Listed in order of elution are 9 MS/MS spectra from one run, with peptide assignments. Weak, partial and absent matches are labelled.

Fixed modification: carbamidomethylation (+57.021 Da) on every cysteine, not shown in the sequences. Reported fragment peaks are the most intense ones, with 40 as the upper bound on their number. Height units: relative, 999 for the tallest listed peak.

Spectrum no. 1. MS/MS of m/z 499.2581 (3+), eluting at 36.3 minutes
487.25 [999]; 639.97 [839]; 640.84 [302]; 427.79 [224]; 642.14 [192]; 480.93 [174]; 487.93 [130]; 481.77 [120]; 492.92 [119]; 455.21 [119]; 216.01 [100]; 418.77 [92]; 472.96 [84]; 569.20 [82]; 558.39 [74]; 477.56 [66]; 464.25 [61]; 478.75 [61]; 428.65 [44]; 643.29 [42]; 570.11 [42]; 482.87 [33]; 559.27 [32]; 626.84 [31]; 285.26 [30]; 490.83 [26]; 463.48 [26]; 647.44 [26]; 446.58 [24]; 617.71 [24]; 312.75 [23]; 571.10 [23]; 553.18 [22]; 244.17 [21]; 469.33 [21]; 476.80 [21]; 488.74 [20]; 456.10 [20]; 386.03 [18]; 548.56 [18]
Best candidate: KEEPSAPSTPVEPK
Chance of being right: 25%
Lower-ranked matches: another sequence or form 75%
Peaks accounted for: 244.17 y2, 418.77 y8-H2O++, 427.79 y8++, 455.21 y4-NH3 or b9-H2O++, 463.48 y9++, 464.25 b9++, 569.20 y5, 626.84 b12++, 642.14 b6, 643.29 b6 13C

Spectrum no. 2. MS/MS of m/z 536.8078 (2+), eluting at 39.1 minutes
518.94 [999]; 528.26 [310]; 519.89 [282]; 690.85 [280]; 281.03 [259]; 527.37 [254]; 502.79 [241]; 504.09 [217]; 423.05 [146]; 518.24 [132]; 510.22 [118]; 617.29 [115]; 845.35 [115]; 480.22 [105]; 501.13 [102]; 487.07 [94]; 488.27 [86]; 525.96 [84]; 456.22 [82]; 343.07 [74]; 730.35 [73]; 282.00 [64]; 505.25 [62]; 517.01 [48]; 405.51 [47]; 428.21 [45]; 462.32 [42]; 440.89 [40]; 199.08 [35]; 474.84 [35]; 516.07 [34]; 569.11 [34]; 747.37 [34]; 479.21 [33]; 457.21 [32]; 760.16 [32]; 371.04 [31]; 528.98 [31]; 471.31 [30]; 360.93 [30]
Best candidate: LNDLLNSKR
Chance of being right: 85%
Lower-ranked matches: another sequence or form 15%
Formula: C45H81N15O15 | Explained intensity: 26%
Peaks accounted for: 343.07 b3, 428.21 a4, 456.22 b4, 457.21 b4 13C, 480.22 y8++, 504.09 y4, 505.25 y4 13C, 528.26 precursor-H2O++, 569.11 b5, 617.29 y5, 730.35 y6, 845.35 y7

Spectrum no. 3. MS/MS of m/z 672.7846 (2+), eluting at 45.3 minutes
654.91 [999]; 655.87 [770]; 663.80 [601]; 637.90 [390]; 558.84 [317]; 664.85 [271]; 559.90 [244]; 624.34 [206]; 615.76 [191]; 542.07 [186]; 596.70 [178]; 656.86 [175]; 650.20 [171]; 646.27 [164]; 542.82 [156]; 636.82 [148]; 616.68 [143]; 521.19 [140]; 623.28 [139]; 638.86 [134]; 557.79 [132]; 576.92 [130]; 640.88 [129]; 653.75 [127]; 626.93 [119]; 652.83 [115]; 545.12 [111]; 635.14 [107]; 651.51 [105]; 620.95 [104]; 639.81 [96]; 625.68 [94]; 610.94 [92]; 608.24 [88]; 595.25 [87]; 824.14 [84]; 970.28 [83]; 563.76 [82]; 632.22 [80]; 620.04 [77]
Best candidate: VMM[+15.9949]EMGEPYNK
Chance of being right: 40%
Lower-ranked matches: VMMEM[+15.9949]GEPYNK 20%; another sequence or form 40%
Peaks accounted for for the leading candidate: 521.19 y4, 557.79 y9++, 620.04 b5-H2O, 623.28 y10++, 637.90 b5, 638.86 b5 13C, 650.20 y5, 663.80 precursor-H2O++, 824.14 b7

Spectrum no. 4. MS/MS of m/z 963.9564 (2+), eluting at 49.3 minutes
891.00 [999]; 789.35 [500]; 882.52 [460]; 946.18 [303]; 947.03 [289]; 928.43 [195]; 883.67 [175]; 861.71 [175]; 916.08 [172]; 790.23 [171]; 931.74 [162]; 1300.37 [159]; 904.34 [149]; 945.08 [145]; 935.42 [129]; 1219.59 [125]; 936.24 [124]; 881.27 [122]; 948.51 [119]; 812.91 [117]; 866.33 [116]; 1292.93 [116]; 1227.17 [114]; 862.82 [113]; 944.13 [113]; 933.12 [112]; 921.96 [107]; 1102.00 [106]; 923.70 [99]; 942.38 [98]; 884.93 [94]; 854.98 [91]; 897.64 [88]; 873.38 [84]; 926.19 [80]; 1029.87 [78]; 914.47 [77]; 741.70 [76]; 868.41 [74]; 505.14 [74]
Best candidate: no reliable match

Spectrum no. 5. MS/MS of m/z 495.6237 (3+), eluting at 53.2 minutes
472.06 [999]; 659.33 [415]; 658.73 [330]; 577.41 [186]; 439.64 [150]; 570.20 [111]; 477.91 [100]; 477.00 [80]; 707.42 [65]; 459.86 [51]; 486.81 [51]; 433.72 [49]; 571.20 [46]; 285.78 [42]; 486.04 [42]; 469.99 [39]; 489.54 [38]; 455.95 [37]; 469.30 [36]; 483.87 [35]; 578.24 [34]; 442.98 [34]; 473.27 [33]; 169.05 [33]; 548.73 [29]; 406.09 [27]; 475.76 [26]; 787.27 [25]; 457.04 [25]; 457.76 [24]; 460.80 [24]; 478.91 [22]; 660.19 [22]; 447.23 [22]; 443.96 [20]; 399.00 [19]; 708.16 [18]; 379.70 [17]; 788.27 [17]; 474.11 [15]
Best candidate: APYGSVIVKPGQIR
Chance of being right: 65%
Lower-ranked matches: APYGSVLVKPGQIR 30%
Peaks accounted for for the leading candidate: 169.05 b2, 285.78 y5++, 439.64 y12+++, 455.95 y8++, 472.06 y13+++, 548.73 y10++, 570.20 y5, 571.20 y5 13C, 577.41 y11++, 659.33 y12++, 707.42 y13++, 787.27 b8

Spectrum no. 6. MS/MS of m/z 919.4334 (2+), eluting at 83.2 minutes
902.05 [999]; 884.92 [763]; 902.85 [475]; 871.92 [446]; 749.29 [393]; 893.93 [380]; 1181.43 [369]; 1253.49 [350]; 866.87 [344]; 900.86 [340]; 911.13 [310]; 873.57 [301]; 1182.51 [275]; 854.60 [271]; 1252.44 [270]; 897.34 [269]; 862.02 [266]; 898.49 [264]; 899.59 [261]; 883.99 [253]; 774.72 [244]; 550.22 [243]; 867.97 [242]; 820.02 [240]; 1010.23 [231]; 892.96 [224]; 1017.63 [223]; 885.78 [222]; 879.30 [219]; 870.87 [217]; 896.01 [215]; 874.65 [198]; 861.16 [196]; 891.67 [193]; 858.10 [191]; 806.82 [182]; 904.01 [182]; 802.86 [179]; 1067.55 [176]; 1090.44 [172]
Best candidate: no confident match

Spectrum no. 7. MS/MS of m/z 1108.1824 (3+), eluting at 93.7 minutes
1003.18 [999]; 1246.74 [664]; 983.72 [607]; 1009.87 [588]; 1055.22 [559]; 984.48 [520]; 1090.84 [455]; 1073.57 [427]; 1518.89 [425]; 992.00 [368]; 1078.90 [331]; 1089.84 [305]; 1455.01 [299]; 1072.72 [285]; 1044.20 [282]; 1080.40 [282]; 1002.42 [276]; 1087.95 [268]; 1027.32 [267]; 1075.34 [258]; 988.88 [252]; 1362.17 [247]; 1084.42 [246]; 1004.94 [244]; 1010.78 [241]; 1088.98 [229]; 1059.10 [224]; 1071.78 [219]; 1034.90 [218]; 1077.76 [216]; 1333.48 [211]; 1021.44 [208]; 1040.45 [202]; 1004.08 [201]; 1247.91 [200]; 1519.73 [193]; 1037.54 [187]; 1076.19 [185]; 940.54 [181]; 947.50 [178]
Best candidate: unassigned

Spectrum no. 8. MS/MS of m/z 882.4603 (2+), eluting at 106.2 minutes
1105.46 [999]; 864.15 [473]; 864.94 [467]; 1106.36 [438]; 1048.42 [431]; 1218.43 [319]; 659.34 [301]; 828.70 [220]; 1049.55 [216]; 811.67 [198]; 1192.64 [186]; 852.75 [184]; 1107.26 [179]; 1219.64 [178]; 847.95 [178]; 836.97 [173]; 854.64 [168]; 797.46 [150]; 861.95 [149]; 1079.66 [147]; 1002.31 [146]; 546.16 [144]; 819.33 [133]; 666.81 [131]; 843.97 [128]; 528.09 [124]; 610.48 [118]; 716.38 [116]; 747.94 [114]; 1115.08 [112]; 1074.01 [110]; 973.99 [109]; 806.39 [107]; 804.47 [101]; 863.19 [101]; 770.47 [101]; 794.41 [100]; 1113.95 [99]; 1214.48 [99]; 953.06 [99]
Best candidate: GLFDIIGPFDVGTGEVK
Chance of being right: 80%
Lower-ranked matches: another sequence or form 20%
Peaks accounted for: 528.09 b5-H2O, 546.16 b5, 659.34 b6, 716.38 b7, 797.46 y15++, 1048.42 y10, 1049.55 y10 13C, 1105.46 y11, 1106.36 y11 13C, 1218.43 y12

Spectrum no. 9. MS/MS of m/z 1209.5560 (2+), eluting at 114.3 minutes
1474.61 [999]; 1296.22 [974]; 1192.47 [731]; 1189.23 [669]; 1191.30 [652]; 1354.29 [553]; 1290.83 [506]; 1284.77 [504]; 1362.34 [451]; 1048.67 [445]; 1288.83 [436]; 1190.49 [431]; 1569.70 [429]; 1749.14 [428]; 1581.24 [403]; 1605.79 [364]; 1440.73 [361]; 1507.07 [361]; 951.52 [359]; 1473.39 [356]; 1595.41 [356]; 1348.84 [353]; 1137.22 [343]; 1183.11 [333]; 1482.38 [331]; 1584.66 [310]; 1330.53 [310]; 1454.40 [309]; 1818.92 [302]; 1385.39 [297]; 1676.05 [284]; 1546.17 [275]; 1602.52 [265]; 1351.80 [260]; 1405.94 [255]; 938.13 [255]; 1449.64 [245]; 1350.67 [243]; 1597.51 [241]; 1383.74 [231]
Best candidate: none found

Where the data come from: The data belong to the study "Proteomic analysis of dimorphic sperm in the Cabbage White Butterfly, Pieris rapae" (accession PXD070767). Source species: Pieris rapae rapae. The study characterizes the sperm proteome of the Cabbage White butterfly, comparing fertilizing eupyrene sperm with anucleate apyrene sperm. Sperm morphs were separated by panning from wild-caught adult males, pooled three males per biological replicate (six per morph), and analyzed label-free with technical replicates. Protease: trypsin. Instrument: Orbitrap Fusion Lumos, CID. Expect fragment mass errors of up to 0.5 m/z.